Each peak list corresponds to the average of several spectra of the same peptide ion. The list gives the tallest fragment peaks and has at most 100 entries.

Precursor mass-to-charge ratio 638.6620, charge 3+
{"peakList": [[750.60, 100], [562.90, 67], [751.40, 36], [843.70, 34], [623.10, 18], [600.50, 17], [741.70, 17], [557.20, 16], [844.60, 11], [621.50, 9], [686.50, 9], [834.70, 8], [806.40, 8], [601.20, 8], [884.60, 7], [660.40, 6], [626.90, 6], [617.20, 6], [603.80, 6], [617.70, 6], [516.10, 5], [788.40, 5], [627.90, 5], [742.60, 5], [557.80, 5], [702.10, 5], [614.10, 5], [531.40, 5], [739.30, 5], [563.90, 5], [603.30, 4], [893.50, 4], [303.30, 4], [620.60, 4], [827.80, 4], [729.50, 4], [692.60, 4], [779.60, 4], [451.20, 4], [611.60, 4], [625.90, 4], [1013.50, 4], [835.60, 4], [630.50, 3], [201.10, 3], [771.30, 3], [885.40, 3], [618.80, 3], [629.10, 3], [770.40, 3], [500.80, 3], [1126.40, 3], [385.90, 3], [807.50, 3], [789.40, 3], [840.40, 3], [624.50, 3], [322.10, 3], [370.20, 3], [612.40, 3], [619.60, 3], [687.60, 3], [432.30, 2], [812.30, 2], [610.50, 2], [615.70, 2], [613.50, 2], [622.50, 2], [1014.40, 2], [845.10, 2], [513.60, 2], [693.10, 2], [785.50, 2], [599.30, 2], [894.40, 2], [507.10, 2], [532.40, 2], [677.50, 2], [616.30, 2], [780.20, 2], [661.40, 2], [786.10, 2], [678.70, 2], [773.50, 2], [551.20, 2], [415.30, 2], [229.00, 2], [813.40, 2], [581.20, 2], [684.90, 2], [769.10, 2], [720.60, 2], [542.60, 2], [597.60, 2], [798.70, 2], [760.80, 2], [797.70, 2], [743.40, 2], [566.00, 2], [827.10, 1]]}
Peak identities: 303.30 y2, 432.30 y3, 531.40 y4, 660.40 y5, 788.40 y6, 750.60 y12^2, 843.70 y13^2, 562.90 y13^3, 600.50 y14^3, 1013.50 b8, 201.10 a2, 741.70 b12^2 or y12-H2O^2, 532.40 y4+i, 661.40 y5+i, 789.40 y6+i, 1014.40 b8+i
Best match: DIWPTRDEIQEVERK (confident, 99%)
Modified residues: none
Molecular formula: C83H132N24O28
Calculated monoisotopic mass: 1912.9643 Da
Explained intensity: 44%
Protein match: Cytoplasmic aconitate hydratase (Aco1, Q63270)
Protein positions: 588-602
Protein's organism: Rattus norvegicus

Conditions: organism=Rattus norvegicus. The peptide ions were fragmented by CID. MS2 resolution: low (0.5 m/z tolerance).